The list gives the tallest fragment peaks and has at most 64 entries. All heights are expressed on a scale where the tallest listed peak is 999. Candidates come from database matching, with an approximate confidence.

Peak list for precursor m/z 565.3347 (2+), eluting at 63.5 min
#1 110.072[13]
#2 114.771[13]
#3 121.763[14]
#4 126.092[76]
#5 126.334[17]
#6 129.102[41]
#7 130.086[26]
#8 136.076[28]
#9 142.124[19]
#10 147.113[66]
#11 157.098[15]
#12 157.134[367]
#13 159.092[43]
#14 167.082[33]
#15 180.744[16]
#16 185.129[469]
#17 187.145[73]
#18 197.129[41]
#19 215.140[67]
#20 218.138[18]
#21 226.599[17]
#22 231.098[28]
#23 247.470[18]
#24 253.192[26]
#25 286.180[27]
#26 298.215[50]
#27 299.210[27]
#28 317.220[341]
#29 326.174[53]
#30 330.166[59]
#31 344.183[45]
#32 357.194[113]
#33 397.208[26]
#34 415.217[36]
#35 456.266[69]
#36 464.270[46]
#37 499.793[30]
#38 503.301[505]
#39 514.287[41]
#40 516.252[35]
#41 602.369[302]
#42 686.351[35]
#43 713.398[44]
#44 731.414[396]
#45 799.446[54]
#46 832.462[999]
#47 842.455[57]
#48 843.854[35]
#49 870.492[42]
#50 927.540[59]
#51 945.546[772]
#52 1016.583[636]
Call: IALTEVWK(+42.01)K
Reliability: 90%
Mods: acetylation on K8; Molecular formula: C54H88N12O14; Calculated mass: 1128.6543 Da; Error: +0.5 ppm; Intensity explained: 91%; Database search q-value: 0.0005; Taxon: Staphylococcus aureus
Labelled peaks: 147.113 (y1) | 317.220 (y2) | 503.301 (y3) | 602.369 (y4) | 731.414 (y5) | 832.462 (y6) | 945.546 (y7) | 1016.583 (y8) | 185.129 (b2) | 298.215 (b3) | 129.102 (y1-H2O) | 130.086 (y1-NH3) | 299.210 (y2-H2O) | 713.398 (y5-H2O) | 927.540 (y7-H2O) | 464.270 (y7-H2O^2) | 499.793 (y8-H2O^2) | 157.134 (a2) | 187.145 (internal LT-CO) | 197.129 (internal LT-H2O) | 215.140 (internal LT) | 231.098 (internal TE) | 286.180 (internal ALT) | 326.174 (internal LTE-H2O) | 330.166 (internal TEV) | 344.183 (internal LTE) | 357.194 (internal WK(+42.01)) | 456.266 (internal VWK(+42.01)) | 516.252 (internal TEVW) | 126.092 (immonium K(ac)-NH3) | 159.092 (immonium W)

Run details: The biological source of the sample is Staphylococcus aureus. Digestion was done with trypsin. What were the spectra measured on? Orbitrap Fusion Lumos.